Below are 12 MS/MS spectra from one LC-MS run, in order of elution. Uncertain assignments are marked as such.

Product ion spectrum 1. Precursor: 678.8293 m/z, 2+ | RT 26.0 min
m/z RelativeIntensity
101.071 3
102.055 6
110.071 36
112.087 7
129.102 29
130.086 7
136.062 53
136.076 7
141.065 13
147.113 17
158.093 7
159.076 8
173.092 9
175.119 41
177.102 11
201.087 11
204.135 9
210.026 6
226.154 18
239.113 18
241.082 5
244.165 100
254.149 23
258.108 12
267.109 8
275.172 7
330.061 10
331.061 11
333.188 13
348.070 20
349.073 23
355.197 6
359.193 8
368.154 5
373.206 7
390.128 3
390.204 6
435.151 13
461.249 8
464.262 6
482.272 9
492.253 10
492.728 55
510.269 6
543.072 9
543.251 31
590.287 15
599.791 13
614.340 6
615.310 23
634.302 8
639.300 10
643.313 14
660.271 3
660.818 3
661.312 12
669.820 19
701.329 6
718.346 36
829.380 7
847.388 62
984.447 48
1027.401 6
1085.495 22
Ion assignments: 175.119 is y1; 333.188 is y3; 461.249 is y4; 590.287 is y5; 718.346 is y6; 847.388 is y7; 984.447 is y8; 492.728 is y8++; 1085.495 is y9; 543.251 is y9++; 599.791 is y10++; 643.313 is y11++; 159.076 is b2; 373.206 is b4; 510.269 is b5; 158.093 is y1-NH3; 829.380 is y7-H2O; 634.302 is y11-H2O++; 141.065 is b2-H2O; 254.149 is b3-H2O; 355.197 is b4-H2O; 492.253 is b5-H2O; 244.165 is a3; 482.272 is a5; 669.820 is precursor-H2O++; 239.113 is internal TH; 258.108 is internal EQ; 267.109 is internal HE; 368.154 is internal THE; 101.071 is Imm-Q; 102.055 is Imm-E; 110.071 is Imm-H; 112.087 is Imm-R-NH3
Proposed sequence: ASLTHEQQ(deam)QSAR
Confidence in the match: 80%
Could also be: ASLTHEQQQ(deam)SAR (15%)
Observed mass: 1355.644 Da

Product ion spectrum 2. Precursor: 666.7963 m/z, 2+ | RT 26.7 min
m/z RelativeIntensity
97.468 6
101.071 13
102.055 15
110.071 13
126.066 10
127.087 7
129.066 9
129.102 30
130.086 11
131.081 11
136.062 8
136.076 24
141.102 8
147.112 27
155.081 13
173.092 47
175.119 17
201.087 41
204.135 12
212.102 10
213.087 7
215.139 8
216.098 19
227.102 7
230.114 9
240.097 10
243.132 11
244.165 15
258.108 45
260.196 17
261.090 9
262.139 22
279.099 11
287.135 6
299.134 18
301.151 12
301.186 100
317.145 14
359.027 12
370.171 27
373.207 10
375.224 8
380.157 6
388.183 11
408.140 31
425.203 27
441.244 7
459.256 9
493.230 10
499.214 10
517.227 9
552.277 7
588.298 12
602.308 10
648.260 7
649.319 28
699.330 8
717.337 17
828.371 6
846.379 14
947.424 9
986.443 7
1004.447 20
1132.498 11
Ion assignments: no ion series assigned
Proposed sequence: no confident match
Observed mass: 1331.578 Da

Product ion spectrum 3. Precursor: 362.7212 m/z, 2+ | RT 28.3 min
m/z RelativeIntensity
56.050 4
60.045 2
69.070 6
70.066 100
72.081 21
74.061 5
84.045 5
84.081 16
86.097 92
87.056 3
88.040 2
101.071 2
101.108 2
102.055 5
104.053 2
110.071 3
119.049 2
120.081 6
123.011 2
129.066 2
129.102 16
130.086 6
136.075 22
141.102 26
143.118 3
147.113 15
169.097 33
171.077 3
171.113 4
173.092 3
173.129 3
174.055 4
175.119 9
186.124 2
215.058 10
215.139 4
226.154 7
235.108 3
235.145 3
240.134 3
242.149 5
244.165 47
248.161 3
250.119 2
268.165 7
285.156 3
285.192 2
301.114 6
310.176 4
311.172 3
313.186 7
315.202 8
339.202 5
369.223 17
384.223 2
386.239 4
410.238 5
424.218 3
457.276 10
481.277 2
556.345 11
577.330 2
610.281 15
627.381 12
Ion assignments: 147.113 is y1; 244.165 is y2; 315.202 is y3; 386.239 is y4; 457.276 is y5; 556.345 is y6; 627.381 is y7; 169.097 is b2; 268.165 is b3; 339.202 is b4; 410.238 is b5; 481.277 is b6; 129.102 is y1-H2O; 130.086 is y1-NH3; 226.154 is y2-H2O; 141.102 is a2; 143.118 is internal AV-CO; 171.113 is internal AV; 240.134 is internal AAP; 242.149 is internal AVA; 311.172 is internal AAAP; 313.186 is internal AVAA; 70.066 is Imm-P; 72.081 is Imm-V; 84.081 is Imm-K-NH3; 101.108 is Imm-K
Proposed sequence: PAVAAAPK
Confidence in the match: 99%
Mass error: -0.1 ppm
Cleavages seen: 7 of 7
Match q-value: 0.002
Observed mass: 723.428 Da

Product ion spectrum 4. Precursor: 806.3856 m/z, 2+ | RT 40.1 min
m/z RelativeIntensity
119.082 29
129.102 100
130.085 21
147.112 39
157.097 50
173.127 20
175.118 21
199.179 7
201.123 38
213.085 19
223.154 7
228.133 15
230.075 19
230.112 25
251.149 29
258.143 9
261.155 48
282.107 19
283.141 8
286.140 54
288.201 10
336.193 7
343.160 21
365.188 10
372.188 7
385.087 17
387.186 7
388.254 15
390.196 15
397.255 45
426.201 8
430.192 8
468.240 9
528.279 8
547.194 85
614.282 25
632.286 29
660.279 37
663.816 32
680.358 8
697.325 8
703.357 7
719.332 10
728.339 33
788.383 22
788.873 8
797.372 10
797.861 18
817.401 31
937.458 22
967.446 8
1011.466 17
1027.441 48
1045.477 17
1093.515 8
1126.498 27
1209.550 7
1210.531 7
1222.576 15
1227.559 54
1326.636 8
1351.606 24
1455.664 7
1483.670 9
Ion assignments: 147.112 is y1; 261.155 is y3; 390.196 is y4; 1027.441 is y9; 1126.498 is y10; 1227.559 is y11; 614.282 is y11++; 1326.636 is y12; 663.816 is y12++; 1455.664 is y13; 728.339 is y13++; 157.097 is b2; 286.140 is b3; 1093.515 is b10; 1222.576 is b11; 1351.606 is b12; 130.085 is y1-NH3; 372.188 is y4-H2O; 1209.550 is y11-H2O; 1210.531 is y11-NH3; 719.332 is y13-H2O++; 468.240 is b5-H2O; 129.102 is a2; 258.143 is a3; 797.372 is precursor-H2O++; 797.861 is precursor-NH3++; 173.127 is internal VT-CO; 201.123 is internal VT
Proposed sequence: GVEVTVGH(cam)EQEEGGK
Confidence in the match: 60%
Could also be: GVEVTVGHE(cam)QEEGGK (5%); anything else (35%)
Observed mass: 1610.757 Da

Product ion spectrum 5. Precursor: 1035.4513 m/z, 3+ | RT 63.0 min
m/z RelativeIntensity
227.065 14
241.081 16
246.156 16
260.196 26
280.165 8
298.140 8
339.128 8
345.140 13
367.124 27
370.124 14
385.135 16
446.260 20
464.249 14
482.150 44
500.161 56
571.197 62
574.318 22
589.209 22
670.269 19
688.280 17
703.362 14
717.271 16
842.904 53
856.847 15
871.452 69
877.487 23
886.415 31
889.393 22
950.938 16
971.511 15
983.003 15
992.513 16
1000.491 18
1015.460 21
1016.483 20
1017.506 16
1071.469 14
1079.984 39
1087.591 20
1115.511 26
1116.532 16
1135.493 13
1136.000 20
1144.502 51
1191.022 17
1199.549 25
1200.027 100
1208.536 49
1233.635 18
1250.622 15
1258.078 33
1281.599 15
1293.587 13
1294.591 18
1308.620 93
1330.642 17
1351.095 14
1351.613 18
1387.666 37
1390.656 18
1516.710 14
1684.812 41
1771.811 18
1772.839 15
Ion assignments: 260.196 is y2; 446.260 is y4; 574.318 is y5; 703.362 is y6; 871.452 is y8; 1000.491 is y9; 1115.511 is y10; 1330.642 is y12; 1387.666 is y13; 1516.710 is y14; 1684.812 is y16; 842.904 is y16++; 886.415 is y17++; 950.938 is y18++; 1015.460 is y19++; 1079.984 is y20++; 1144.502 is y21++; 1208.536 is y22++; 1258.078 is y23++; 1293.587 is y24++; 1351.095 is y25++; 589.209 is b6; 688.280 is b7; 1071.469 is y20-NH3++; 1135.493 is y21-H2O++; 1136.000 is y21-NH3++; 1200.027 is y22-NH3++; 227.065 is b2-H2O; 385.135 is b4-H2O; 500.161 is b5-H2O; 571.197 is b6-H2O; 670.269 is b7-H2O; 298.140 is internal PAE; 345.140 is internal GTDA
Proposed sequence: EN(deam)GTDAVQEEEESPAEGSKDEPAEQGELK as its M+1 isotope
Confidence in the match: 90%
Cleavages seen: 20 of 28
Observed mass: 3103.332 Da (M+1 peak)

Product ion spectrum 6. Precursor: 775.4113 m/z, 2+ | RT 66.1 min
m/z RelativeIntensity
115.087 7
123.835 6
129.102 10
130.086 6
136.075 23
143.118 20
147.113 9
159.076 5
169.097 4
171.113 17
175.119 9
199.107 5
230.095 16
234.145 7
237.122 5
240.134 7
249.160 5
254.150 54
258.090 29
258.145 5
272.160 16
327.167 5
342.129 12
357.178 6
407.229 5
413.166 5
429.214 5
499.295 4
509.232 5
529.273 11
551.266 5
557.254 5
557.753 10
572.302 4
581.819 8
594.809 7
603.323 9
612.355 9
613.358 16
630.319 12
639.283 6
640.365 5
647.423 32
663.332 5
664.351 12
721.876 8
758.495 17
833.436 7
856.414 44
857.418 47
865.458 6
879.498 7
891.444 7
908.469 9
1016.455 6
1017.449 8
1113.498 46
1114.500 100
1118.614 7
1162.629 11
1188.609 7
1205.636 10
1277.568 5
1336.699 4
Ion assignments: 147.113 is y1; 234.145 is y2; 551.266 is y5; 664.351 is y6; 908.469 is y8; 1205.636 is y11; 603.323 is y11++; 171.113 is b2; 258.145 is b3; 129.102 is y1-H2O; 130.086 is y1-NH3; 891.444 is y8-NH3; 1188.609 is y11-NH3; 594.809 is y11-NH3++; 240.134 is b3-H2O; 327.167 is b4-H2O; 143.118 is a2
Proposed sequence: AVSSPTVSR(cit)LTDTSK
Confidence in the match: 90%
Mass error: +5.5 ppm
Cleavages seen: 8 of 14
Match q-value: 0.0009
Observed mass: 1548.808 Da

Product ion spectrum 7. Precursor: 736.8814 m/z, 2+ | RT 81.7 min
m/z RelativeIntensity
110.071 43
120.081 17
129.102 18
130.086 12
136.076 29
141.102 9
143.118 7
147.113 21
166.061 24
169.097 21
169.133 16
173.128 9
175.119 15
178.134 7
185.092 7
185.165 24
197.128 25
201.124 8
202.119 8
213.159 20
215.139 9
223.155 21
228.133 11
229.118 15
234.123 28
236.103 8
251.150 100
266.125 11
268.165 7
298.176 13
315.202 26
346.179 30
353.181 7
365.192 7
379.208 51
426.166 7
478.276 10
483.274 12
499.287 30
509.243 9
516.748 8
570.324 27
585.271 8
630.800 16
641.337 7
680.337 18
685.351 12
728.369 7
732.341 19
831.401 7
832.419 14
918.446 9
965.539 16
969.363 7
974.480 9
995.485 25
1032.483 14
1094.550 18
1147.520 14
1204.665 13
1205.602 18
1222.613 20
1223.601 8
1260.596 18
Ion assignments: 175.119 is y1; 585.271 is y4; 732.341 is y5; 831.401 is y6; 918.446 is y7; 1032.483 is y8; 516.748 is y8++; 1147.520 is y9; 1260.596 is y10; 630.800 is y10++; 680.337 is y11++; 213.159 is b2; 185.165 is a2; 728.369 is precursor-NH3++; 110.071 is Imm-H; 120.081 is Imm-F
Proposed sequence: IVLDNSVFSEH(cam)R
Confidence in the match: 65%
Could also be: IVLDNSVFSE(cam)HR (10%); anything else (25%)
Observed mass: 1471.748 Da

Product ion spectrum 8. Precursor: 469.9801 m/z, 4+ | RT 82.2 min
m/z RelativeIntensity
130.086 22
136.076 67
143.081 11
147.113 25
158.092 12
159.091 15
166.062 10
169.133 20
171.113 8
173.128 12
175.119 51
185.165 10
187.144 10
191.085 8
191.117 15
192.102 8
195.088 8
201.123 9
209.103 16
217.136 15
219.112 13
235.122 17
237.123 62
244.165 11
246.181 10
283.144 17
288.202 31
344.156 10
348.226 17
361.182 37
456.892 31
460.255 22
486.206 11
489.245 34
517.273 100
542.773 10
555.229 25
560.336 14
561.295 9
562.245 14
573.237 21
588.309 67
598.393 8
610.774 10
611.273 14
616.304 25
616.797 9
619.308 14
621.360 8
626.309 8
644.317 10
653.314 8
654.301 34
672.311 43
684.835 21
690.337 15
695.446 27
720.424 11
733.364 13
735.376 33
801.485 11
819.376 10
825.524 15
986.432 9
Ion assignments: 147.113 is y1; 246.181 is y2; 542.773 is y10++; 616.304 is y11++; 684.835 is y12++; 456.892 is y12+++; 733.364 is y13++; 489.245 is y13+++; 130.086 is y1-NH3; 237.123 is a2; 344.156 is internal GSAQ; 136.076 is Imm-Y
Proposed sequence: TYFPHFDVSH(cam)GSAQVK
Confidence in the match: 25%
Could also be: TYFPHFDVSHGSAQVKG (5%); anything else (70%)
Observed mass: 1875.891 Da

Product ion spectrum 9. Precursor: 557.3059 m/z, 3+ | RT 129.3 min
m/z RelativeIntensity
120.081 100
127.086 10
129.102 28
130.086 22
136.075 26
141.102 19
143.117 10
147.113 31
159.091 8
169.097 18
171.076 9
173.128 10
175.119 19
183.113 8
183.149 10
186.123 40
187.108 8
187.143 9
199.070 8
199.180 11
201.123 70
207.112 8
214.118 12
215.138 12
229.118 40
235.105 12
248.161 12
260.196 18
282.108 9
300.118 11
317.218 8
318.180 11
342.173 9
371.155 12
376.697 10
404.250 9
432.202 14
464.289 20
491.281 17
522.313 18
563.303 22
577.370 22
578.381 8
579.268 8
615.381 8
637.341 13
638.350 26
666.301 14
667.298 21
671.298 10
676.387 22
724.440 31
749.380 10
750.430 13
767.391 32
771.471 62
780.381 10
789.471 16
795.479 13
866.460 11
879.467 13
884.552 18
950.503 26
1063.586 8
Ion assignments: 147.113 is y1; 248.161 is y2; 563.303 is y5; 676.387 is y6; 789.471 is y7; 667.298 is b7; 780.381 is b8; 129.102 is y1-H2O; 130.086 is y1-NH3
Proposed sequence: GGLGHMNITLLSDITK
Confidence in the match: 90%
Mass error: +5.4 ppm
Cleavages seen: 7 of 15
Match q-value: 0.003
Observed mass: 1668.896 Da
Cleavage: one end was not made by the enzyme

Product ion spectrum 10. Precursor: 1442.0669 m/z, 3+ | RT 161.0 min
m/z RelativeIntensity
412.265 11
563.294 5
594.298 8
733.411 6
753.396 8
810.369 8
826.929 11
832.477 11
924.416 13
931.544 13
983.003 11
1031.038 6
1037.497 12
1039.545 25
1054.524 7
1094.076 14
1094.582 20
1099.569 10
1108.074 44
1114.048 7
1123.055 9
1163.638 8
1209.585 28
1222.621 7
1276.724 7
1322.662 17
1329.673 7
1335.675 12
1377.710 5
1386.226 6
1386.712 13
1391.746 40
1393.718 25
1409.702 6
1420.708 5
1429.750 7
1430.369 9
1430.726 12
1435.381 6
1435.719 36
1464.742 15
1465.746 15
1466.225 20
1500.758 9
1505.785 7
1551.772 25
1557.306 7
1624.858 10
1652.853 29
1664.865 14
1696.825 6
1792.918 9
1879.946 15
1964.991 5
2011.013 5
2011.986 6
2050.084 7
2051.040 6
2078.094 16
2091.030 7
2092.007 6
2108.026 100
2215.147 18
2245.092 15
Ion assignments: 594.298 is y5; 810.369 is y7; 924.416 is y8; 1037.497 is y9; 1209.585 is y11; 1322.662 is y12; 1393.718 is y13; 1464.742 is y14; 1551.772 is y15; 1664.865 is y16; 1792.918 is y17; 1879.946 is y18; 2011.013 is y19; 2108.026 is y20; 1054.524 is y20++; 2245.092 is y21; 1123.055 is y21++; 1335.675 is y25++; 1466.225 is y27++; 412.265 is b4; 733.411 is b7; 832.477 is b8; 931.544 is b9; 1163.638 is b11; 1276.724 is b12; 1391.746 is b13; 1505.785 is b14; 753.396 is b14++; 1652.853 is b15; 826.929 is b15++; 1964.991 is b18; 983.003 is b18++; 2078.094 is b19; 1039.545 is b19++; 2215.147 is b20; 1108.074 is b20++; 1329.673 is b24++; 1386.226 is b25++; 1500.758 is b28++; 1557.306 is b29++; 2091.030 is y20-NH3; 1114.048 is y21-H2O++; 1031.038 is b19-NH3++; 1099.569 is b20-NH3++; 1377.710 is b25-NH3++; 1420.708 is b26-H2O++; 1624.858 is a15; 2050.084 is a19; 1435.381 is precursor-H2O+++; 1435.719 is precursor-NH3+++; 563.294 is internal PTNLH; 1465.746 is y14 13C
Proposed sequence: RAALPSHVVTMLDNFPTNLHPMSQLSAAITALNSESNFAR as its M+2 isotope
Confidence in the match: 99%
Cleavages seen: 25 of 39
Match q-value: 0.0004
Observed mass: 4323.179 Da (M+2 peak)

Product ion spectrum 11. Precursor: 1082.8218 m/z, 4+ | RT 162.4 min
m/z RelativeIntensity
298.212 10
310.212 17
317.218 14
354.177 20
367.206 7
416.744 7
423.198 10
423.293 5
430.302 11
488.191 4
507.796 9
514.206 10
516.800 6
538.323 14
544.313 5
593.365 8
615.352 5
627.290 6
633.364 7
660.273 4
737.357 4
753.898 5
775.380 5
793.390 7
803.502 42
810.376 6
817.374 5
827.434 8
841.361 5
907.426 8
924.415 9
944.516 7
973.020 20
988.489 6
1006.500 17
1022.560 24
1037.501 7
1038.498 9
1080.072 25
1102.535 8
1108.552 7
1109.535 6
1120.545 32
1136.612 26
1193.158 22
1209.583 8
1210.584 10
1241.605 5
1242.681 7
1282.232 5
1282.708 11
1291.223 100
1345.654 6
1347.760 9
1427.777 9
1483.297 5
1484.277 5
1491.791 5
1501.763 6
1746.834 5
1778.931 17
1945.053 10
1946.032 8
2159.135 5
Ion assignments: 317.218 is y3; 430.302 is y4; 593.365 is y5; 803.502 is y7; 944.516 is y16++; 1945.053 is y17; 973.020 is y17++; 1022.560 is y18++; 2159.135 is y19; 1080.072 is y19++; 1136.612 is y20++; 1193.158 is y21++; 1242.681 is y22++; 1291.223 is y23++; 1347.760 is y24++; 1427.777 is y25++; 1491.791 is y26++; 298.212 is b3; 633.364 is b6; 793.390 is b7; 907.426 is b9; 1006.500 is b10; 1120.545 is b11; 1345.654 is b13; 1746.834 is b16; 1282.708 is y23-NH3++; 1483.297 is y26-NH3++; 544.313 is b5-H2O; 615.352 is b6-H2O; 775.380 is b7-H2O; 988.489 is b10-H2O; 1102.535 is b11-H2O; 310.212 is internal LPV; 354.177 is internal PQQ; 423.293 is internal LPVL; 514.206 is internal PQQC(cam); 538.323 is internal PVLLD; 627.290 is internal PQQC(cam)L
Proposed sequence: LALYTAC(cam)GGVNPQQC(cam)LPVLLDVGTNNEELLRDPLYIGLK as its M+1 isotope
Confidence in the match: 99%
Cleavages seen: 21 of 38
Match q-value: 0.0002
Observed mass: 4327.258 Da (M+1 peak)

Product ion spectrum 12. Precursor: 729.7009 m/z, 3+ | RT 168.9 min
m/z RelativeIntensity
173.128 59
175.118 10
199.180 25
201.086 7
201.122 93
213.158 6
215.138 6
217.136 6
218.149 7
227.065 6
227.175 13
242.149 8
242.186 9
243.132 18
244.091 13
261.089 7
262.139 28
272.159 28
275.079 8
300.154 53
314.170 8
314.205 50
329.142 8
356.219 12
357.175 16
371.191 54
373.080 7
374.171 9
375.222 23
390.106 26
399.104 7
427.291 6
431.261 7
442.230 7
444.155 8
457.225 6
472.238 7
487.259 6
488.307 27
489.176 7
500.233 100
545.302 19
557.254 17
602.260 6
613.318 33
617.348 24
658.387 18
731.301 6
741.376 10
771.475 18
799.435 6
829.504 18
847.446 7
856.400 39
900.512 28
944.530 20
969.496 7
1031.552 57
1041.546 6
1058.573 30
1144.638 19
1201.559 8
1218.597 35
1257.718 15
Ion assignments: 262.139 is y2; 375.222 is y3; 488.307 is y4; 617.348 is y5; 829.504 is y7; 944.530 is y8; 1058.573 is y9; 1218.597 is y10; 300.154 is b2; 371.191 is b3; 500.233 is b4; 613.318 is b5; 741.376 is b6; 856.400 is b7; 969.496 is b8; 1041.546 is y9-NH3; 1201.559 is y10-NH3; 272.159 is a2; 472.238 is a4; 199.180 is internal LL-CO; 201.086 is internal EA; 213.158 is internal VL; 215.138 is internal EL-CO; 227.175 is internal LL; 242.149 is internal LQ; 243.132 is internal EL; 244.091 is internal QD; 275.079 is internal C(cam)N; 314.170 is internal AEL; 329.142 is internal NDV; 356.219 is internal LEL; 357.175 is internal LQD; 390.106 is internal C(cam)ND; 442.230 is internal AELQ; 457.225 is internal DVLE; 489.176 is internal C(cam)NDV
Proposed sequence: (cam)-IEAELQDIC(cam)NDVLELLDK
Confidence in the match: 70%
Could also be: anything else (30%)
Observed mass: 2186.081 Da

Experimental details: Source species: Mus musculus. Sample conditions: genotype: wild type. The sample was digested using trypsin. Fragmentation was carried out by HCD, with Q Exactive Plus as the instrument.